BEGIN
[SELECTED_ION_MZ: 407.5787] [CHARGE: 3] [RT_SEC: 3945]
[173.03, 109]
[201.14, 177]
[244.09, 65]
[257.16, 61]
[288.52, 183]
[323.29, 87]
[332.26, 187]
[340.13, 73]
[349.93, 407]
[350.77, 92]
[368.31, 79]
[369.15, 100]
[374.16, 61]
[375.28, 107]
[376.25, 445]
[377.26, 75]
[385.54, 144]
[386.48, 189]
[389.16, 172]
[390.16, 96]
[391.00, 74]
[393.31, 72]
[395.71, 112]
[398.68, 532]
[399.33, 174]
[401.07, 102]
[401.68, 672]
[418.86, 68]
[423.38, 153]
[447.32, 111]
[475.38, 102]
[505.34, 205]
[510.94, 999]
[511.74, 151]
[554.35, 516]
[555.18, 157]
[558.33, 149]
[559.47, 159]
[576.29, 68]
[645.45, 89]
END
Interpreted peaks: [(376.25, "y1+"), (505.34, "y2+"), (576.29, "y3+"), (332.26, "y4++"), (389.16, "y5++"), (558.33, "b3+"), (645.45, "b4+"), (349.93, "b5-H2O++"), (323.29, "b4++ or y4-H2O++"), (423.38, "b6++ or y6-H2O++"), (401.68, "p-H2O+++"), (377.26, "y1+ iso1")]
Peptide candidates:
1. (+229.16)-QSLSAEK(+229.16) (80%)
2. other (20%)

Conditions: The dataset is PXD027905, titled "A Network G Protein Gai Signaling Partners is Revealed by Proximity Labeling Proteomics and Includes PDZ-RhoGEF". Organism of origin: Homo sapiens. Proteins were subjected to digestion with trypsin. For these measurements the instrument was Orbitrap Fusion and fragmentation was done by CID. Fragments were measured at unit resolution, so match them within 0.5 m/z.